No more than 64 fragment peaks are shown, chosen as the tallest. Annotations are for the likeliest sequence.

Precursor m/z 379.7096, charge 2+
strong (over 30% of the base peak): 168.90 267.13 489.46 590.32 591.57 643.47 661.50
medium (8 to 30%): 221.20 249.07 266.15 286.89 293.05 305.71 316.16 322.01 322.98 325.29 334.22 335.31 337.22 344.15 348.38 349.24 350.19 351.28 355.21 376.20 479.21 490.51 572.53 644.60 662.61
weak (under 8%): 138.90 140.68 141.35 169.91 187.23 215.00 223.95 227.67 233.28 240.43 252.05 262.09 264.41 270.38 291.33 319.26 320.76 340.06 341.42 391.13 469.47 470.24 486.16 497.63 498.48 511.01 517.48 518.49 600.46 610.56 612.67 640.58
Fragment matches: 262.09: y2, 349.24: y3, 590.32: y5, 661.50: y6, 168.90: b2, 479.21: b5-H2O, 662.61: y6 isotope
ID: PAAK[Acetyl]SSR
Posterior probability: 95%
PTMs: acetylation on K4 | Formula: C31H55N11O11 | Monoisotopic mass: 757.4083 Da

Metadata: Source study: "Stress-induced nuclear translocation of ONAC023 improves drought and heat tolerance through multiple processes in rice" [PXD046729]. The biological source of the sample is Oryza sativa. The sample: strain: Zhonghua 11 (japonica); material: seedlings; extract: anti-FLAG immunoprecipitation, in-gel trypsin digest. Source instrument: LTQ Orbitrap Velos. Fragment m/z values are accurate only to about 0.5.